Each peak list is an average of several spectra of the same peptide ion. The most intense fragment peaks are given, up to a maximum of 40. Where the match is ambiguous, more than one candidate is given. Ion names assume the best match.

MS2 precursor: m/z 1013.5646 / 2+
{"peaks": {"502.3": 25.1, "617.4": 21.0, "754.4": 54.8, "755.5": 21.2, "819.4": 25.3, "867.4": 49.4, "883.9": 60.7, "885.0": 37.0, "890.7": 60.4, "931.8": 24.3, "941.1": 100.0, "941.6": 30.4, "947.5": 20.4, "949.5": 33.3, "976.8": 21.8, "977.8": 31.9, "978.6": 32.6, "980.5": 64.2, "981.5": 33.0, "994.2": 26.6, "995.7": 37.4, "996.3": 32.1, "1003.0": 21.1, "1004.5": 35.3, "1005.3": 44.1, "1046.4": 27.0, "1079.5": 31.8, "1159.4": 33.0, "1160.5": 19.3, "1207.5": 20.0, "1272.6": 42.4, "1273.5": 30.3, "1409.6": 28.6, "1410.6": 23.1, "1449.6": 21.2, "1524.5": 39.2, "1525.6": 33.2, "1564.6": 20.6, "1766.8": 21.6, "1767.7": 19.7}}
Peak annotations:
* 502.3 = y4+
* 617.4 = y5+ +D
* 754.4 = y6+ +H
* 867.4 = y7+ +L
* 980.5 = y8+ +L
* 1079.5 = y9+ +V
* 1207.5 = y10+ +Q
* 1449.6 = y12+ +EL
* 1564.6 = y13+ +D
* 890.7 = y15++ +SK
* 947.5 = b8+
* 1046.4 = b9+ +V
* 1159.4 = b10+ +L
* 1272.6 = b11+ +L
* 1409.6 = b12+ +H
* 1766.8 = b15+ +DLE
* 883.9 = b15++
* 819.4 = b7+ or b14++
* 1004.5 = precursor-H2O++
* 755.5 = y6+ isotope
* 981.5 = y8+ isotope
* 1160.5 = b10+ isotope
* 1273.5 = b11+ isotope
* 1410.6 = b12+ isotope
* 1767.7 = b15+ isotope
Sequences that fit:
1) FVSKDELQVLLHDLELK (firm, 99%)
Mods: none
Matched intensity: 60%
Bond coverage: 11 of 16

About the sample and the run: Origin (species): Rattus norvegicus. How were the ions fragmented? By CID. The fragment scans are low resolution (about ±0.5 m/z).